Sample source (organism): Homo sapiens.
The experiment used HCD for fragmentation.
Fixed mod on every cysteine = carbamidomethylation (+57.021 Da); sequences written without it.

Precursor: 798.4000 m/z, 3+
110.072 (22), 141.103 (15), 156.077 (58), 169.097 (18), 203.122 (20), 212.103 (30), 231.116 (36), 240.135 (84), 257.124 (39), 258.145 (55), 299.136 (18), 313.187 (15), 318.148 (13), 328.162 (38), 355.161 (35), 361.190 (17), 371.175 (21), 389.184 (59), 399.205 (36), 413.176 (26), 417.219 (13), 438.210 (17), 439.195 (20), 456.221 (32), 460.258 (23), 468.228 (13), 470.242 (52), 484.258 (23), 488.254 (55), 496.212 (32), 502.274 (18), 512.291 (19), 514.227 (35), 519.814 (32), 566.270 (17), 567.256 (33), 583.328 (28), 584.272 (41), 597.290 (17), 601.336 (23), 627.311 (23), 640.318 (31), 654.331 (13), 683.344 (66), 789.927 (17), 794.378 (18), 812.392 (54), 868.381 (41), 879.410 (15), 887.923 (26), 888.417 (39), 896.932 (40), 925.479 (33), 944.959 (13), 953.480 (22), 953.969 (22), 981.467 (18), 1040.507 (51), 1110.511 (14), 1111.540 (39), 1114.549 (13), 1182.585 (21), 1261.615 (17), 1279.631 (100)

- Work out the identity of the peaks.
  H immonium 110.072 | internal-PA-CO 141.103 | y1+ 156.077 | internal-PA 169.097 | internal-VM-CO 203.122 | internal-PN 212.103 | internal-VM 231.116 | b3-H2O+ 240.135 | y2+ 257.124 | b3+ 258.145 | internal-PNS 299.136 | internal-SVM 318.148 | y3+ 328.162 | internal-PAAD 355.161 | a4+ 361.190 | b4-H2O+ 371.175 | b4+ 389.184 | internal-PNSN 413.176 | internal-SVMV 417.219 | y4-H2O+ 438.210 | y4-NH3+ 439.195 | y4+ 456.221 | a5+ 460.258 | b5-H2O+ 470.242 | b5+ 488.254 | internal-PNSNT 514.227 | y5-H2O+ 566.270 | y5-NH3+ 567.256 | b6-H2O+ 583.328 | y5+ 584.272 | internal-PAADLE 597.290 | b6+ 601.336 | y12++ 640.318 | y6+ 683.344 | y7-H2O+ 794.378 | y7+ 812.392 | y17-H2O++ 887.923 | y17-NH3++ 888.417 | y17++ 896.932 | y8+ 925.479 | y18-NH3++ 944.959 | y18++ 953.480 | y9+ 1040.507 | y10+ 1111.540 | b11+ 1114.549 | y11+ 1182.585 | y12-H2O+ 1261.615 | y12+ 1279.631

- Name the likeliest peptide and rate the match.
  ASVMVLPNSNTPAADLEVQQATH
Conf.: very high, 99%